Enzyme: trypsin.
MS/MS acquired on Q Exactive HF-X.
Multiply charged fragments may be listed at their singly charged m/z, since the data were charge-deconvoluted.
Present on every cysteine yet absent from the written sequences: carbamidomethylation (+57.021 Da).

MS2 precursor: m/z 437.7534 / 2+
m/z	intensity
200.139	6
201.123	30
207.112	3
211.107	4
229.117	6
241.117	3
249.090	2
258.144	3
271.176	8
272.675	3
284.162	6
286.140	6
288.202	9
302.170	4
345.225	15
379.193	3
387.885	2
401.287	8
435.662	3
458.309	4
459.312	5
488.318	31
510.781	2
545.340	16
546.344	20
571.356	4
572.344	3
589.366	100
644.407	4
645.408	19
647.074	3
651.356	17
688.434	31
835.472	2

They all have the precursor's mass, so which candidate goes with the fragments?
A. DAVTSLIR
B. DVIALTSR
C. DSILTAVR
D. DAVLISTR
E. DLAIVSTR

The answer is A. Matched b and y ion counts: 6 for A, 0 for B, 1 for C, 3 for D and 1 for E.

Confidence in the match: very strong, 99%
Labelled peaks:
- int VT, 201.12
- a3, 258.14
- y2-NH3, 271.18
- int TSL-H2O, 284.16
- b3, 286.14
- y2, 288.20
- int TSL, 302.17
- y3, 401.29
- y4, 488.32
- y5-H2O, 571.36
- y5-NH3, 572.34
- y5, 589.37
- y6, 688.43